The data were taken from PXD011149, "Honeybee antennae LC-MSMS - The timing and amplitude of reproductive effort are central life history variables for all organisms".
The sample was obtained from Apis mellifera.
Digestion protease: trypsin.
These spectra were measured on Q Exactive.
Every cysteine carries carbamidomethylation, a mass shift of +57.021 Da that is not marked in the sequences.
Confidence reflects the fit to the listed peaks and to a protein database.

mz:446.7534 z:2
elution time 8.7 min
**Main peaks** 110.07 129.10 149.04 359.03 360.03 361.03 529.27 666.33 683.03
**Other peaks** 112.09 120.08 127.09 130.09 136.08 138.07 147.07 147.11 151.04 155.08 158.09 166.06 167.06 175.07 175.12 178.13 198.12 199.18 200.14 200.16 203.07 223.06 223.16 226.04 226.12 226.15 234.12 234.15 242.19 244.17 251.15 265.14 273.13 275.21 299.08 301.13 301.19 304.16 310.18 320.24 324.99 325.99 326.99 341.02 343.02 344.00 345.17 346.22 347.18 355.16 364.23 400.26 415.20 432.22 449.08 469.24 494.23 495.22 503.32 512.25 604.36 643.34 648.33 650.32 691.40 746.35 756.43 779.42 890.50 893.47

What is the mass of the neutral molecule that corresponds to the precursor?
The expression (m/z − 1.00728) × 2 evaluates to 891.492 Da.

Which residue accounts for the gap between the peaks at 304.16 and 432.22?
The gap amounts to 128.06; the matching residue is glutamine (Q) at residue mass 128.06.

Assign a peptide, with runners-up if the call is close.
LLHPQER (confidence 99%)

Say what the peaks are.
110.07 = imm. H | 112.09 = imm. R-NH3 | 158.09 = y_1-NH3 | 175.12 = y_1 | 198.12 = internal-PQ-CO | 199.18 = a_2 | 223.16 = internal-LH-CO | 226.12 = internal-PQ | 251.15 = internal-LH | 265.14 = y_4 2+ | 304.16 = y_2 | 346.22 = b_3-H2O | 355.16 = internal-PQE | 364.23 = b_3 | 415.20 = y_3-NH3 | 432.22 = y_3 | 512.25 = y_4-NH3 | 529.27 = y_4 | 666.33 = y_5 | 779.42 = y_6

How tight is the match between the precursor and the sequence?
The m/z calculates to 446.7536, so the error is -0.5 ppm.

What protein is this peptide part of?
Uncharacterized protein LOC552608 isoform X1 (552608, A0A7M7GRT6), residues 256 to 262.

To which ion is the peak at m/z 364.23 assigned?
m/z 364.23 corresponds to b_3, i.e. the first 3 residues (LLH), charge 1+.

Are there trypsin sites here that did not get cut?
It has none.